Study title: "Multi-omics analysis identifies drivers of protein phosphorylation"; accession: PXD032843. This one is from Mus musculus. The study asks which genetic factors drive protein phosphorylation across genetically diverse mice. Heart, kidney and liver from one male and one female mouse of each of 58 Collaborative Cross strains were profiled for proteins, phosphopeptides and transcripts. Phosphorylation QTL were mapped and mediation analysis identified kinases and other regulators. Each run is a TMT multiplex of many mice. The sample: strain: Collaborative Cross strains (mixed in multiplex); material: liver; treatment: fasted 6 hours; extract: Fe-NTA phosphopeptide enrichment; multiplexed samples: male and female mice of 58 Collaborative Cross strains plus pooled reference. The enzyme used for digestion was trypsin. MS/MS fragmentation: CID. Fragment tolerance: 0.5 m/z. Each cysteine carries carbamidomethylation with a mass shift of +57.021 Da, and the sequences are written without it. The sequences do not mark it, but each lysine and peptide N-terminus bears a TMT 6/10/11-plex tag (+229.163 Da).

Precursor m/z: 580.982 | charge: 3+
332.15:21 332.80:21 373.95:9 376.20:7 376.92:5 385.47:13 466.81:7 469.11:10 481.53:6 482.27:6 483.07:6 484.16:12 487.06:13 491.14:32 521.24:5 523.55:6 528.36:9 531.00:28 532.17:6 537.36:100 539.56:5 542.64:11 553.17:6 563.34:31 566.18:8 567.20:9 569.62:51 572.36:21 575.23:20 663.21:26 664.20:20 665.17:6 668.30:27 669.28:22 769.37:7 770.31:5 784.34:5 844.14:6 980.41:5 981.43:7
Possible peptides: {"ILIVTQT[Phospho]PPYMR": "95%"}
Modifications: phosphorylation on T7 | Molecular formula: C74[13C]4H131N17[15N]O22PS | Calculated monoisotopic mass: 1739.9248 Da | Explained intensity: 50% | Backbone bonds with an ion: 6 of 11 | Protein: La-related protein 1 (Larp1, Q6ZQ58) | Species: Mus musculus
Fragment assignments:
469.11 y3 +YMR
566.18 y4 +P
663.21 y5 +P
332.15 y5^2
844.14 y6 +T[Phospho]
487.06 y7^2 +Q
537.36 y8^2 +T
668.30 b4
769.37 b5 +T
528.36 y8-18^2
491.14 b7-98^2
531.00 b7-18^2
575.23 precursor-18^3